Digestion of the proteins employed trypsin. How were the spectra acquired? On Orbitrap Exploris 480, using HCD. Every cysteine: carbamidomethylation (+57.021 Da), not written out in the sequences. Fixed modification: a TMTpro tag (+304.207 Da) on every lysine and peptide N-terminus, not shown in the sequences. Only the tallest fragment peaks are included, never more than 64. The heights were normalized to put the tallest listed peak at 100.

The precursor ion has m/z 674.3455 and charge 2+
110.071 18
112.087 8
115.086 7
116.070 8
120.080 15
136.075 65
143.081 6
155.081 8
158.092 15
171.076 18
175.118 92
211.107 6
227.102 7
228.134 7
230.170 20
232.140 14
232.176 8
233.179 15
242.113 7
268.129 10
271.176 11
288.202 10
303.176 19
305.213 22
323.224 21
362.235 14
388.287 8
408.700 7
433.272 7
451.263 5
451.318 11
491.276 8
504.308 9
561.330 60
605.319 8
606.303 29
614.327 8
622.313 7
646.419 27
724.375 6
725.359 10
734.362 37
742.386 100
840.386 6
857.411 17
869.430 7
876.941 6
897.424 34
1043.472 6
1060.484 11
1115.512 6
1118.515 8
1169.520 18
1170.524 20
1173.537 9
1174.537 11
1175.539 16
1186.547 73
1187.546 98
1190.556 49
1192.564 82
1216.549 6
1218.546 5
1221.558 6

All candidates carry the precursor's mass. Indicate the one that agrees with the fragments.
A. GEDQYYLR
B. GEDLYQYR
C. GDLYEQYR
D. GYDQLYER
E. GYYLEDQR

A
b and y ion matches: 12 for A, 6 for B, 2 for C, 2 for D and 3 for E.

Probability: 99%
Assignments:
m/z 112.087: imm(R-NH3)
m/z 136.075: imm(Y)
m/z 158.092: y1-NH3
m/z 175.118: y1
m/z 271.176: y2-NH3
m/z 288.202: y2
m/z 305.213: intact tag
m/z 362.235: b1
m/z 451.263: y3
m/z 491.276: b2
m/z 606.303: b3
m/z 614.327: y4
m/z 725.359: y5-NH3
m/z 734.362: b4
m/z 742.386: y5
m/z 840.386: y6-NH3
m/z 857.411: y6
m/z 869.430: a5
m/z 897.424: b5
m/z 1060.484: b6